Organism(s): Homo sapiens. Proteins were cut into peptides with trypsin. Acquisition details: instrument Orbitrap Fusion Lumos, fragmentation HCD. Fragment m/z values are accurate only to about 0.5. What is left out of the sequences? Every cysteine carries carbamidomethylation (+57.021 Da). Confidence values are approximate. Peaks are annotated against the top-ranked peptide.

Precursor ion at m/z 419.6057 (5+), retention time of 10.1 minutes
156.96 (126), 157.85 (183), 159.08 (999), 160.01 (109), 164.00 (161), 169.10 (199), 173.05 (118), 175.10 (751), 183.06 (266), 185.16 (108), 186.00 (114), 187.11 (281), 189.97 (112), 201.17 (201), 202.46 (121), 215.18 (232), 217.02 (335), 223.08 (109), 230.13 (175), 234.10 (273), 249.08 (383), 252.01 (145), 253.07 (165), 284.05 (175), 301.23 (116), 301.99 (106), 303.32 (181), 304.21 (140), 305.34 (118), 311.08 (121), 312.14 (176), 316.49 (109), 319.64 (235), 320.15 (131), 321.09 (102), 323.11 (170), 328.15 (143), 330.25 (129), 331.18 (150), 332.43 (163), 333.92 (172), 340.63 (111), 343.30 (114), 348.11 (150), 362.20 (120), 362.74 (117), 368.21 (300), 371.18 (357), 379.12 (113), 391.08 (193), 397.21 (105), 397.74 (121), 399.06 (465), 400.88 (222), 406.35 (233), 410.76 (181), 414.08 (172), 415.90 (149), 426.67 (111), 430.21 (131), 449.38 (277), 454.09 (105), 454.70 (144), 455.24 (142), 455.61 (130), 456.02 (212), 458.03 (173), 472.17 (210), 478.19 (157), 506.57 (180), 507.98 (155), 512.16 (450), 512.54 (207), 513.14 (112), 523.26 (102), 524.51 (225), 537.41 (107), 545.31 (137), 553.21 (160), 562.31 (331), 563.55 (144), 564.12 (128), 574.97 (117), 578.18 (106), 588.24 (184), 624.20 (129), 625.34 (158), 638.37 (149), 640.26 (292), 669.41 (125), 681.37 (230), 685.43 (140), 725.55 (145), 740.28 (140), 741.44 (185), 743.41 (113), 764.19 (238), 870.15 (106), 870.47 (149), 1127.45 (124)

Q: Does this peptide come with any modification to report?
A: Modifications to report: none.

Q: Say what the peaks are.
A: y1 175.10, y2 312.14, y3 399.06, y4 512.16, y5 640.26, y6 741.44, y6^2 371.18, y7 870.47, y9 1127.45, y9^2 564.12, b2 253.07, b5^2 284.05, b7^2 391.08, y1-H2O or y2^2 156.96, b7-NH3 or y13^2 764.19, imm(W) 159.08

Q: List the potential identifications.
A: HDGKEVDEGAWETKISHR [99%]

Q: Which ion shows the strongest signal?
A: m/z 159.08 is due to imm(W), that is, the immonium ion of tryptophan.

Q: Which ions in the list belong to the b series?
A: b2, b5 and b7.

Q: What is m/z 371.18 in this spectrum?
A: m/z: 371.18 | Ion: y6^2 | Description: the last 6 residues (TKISHR), charge 2+